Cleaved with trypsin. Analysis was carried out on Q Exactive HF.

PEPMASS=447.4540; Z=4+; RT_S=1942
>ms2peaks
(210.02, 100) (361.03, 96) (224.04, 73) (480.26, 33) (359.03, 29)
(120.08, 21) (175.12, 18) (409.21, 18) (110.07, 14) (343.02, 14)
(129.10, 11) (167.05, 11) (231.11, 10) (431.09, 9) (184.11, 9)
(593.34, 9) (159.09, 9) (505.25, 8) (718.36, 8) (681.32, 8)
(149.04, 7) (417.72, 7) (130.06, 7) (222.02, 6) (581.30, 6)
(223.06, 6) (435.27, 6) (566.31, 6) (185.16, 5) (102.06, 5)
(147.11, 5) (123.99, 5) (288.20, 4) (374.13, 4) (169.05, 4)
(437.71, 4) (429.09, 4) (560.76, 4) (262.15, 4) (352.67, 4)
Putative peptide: EFDAWEPGHHTGTFR (highly likely, 90%)
Mods: none | Chemical formula: C81H107N23O24 | Theoretical neutral mass: 1785.7859 Da | Mass error: +0.5 ppm | Matched intensity: 21% | Cleavages seen: 5 of 14
Explained peaks: y1 +R = 175.12, y4 +GTF = 480.26, y5 +T = 581.30, y6 +H = 718.36, y9^2 +PGH = 505.25, y10-H2O^2 = 560.76, b3-H2O = 374.13, a1 = 102.06, immonium H = 110.07, immonium F = 120.08, immonium W = 159.09